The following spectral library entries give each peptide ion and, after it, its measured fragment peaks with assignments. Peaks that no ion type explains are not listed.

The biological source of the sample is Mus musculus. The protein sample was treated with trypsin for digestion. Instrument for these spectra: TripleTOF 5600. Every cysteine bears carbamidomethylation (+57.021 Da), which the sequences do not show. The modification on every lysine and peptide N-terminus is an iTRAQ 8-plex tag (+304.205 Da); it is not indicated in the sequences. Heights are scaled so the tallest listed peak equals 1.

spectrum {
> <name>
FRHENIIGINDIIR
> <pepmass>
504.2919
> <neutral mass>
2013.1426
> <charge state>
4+
#mass	RA	annotation
988.521	1.00	b5
800.457	0.44	y7
630.352	0.38	y5
110.071	0.34	H immonium
1073.606	0.33	a6
401.286	0.32	y3
175.119	0.31	y1
288.203	0.24	y2
516.310	0.23	y4
960.526	0.23	a5
874.481	0.21	b4
591.353	0.17	b2-NH3
783.432	0.16	y7-NH3
143.116	0.16	internal IG-CO
230.077	0.15	internal ND
1101.600	0.14	b6
271.176	0.14	y2-NH3
745.434	0.11	b3
971.487	0.11	b5-NH3
452.281	0.11	b1
613.328	0.10	y5-NH3
305.211	0.10	whole tag
400.181	0.10	internal GIND
608.375	0.10	b2
717.438	0.10	a3
728.420	0.09	b3-NH3
381.150	0.08	internal HEN
202.083	0.08	internal ND-CO
846.486	0.08	a4
158.091	0.08	y1-NH3
1271.686	0.06	b8
171.111	0.06	internal IG
}
Posterior probability: 99%

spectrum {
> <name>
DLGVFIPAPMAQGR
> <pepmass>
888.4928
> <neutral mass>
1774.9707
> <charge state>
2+
#mass	RA	annotation
827.411	1.00	y8
590.339	0.58	b3
1356.742	0.57	y13
1243.648	0.47	y12
689.419	0.46	b4
420.246	0.45	b1
949.556	0.38	b6
1087.590	0.31	y10
533.320	0.30	b2
1186.649	0.29	y11
940.500	0.20	y9
397.190	0.18	internal PAPM
642.300	0.18	y6-NH3
810.387	0.18	y8-NH3
879.985	0.18	prec-NH3(2+)
879.499	0.16	prec-H2O(2+)
659.320	0.15	y6
836.495	0.15	b5
431.240	0.12	y4
505.324	0.12	a2
}
Posterior probability: 99%